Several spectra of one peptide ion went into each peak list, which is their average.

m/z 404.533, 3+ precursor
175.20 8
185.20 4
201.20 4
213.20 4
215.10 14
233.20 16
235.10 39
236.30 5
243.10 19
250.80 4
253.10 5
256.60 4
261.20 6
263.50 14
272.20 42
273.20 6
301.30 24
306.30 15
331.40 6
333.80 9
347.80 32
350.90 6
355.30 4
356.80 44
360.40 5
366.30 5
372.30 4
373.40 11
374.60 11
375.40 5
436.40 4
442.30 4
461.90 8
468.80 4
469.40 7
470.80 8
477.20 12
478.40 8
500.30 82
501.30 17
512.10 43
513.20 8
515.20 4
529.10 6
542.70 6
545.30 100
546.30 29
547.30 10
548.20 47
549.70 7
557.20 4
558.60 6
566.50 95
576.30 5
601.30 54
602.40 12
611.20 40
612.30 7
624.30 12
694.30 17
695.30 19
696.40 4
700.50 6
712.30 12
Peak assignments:
mz,ion
175.20,y1
272.20,y2
500.30,y4
601.30,y5
301.30,y5++
700.50,y6
253.10,b2
512.10,b4
256.60,b4++
611.20,b5
306.30,b5++
712.30,b6
356.80,b6++
470.80,b8++
235.10,b2-H2O
694.30,b6-H2O
695.30,b6-NH3
347.80,b6-H2O++
461.90,b8-H2O++
501.30,y4 isotope
513.20,b4 isotope
602.40,y5 isotope
612.30,b5 isotope
696.40,b6-NH3 isotope
Assignment: HDMQVTVEPR, probability 0.99
Cleavages seen: 6 of 9
From protein: Transcriptional regulatory protein RstA (rstA, P52108)
Taxon: Escherichia coli
Stretches of unproven order: H1-D2, M3-Q4, V7-E8

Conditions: This one is from Escherichia coli. Method used for fragmentation: CID. Expect fragment mass errors of up to 0.5 m/z.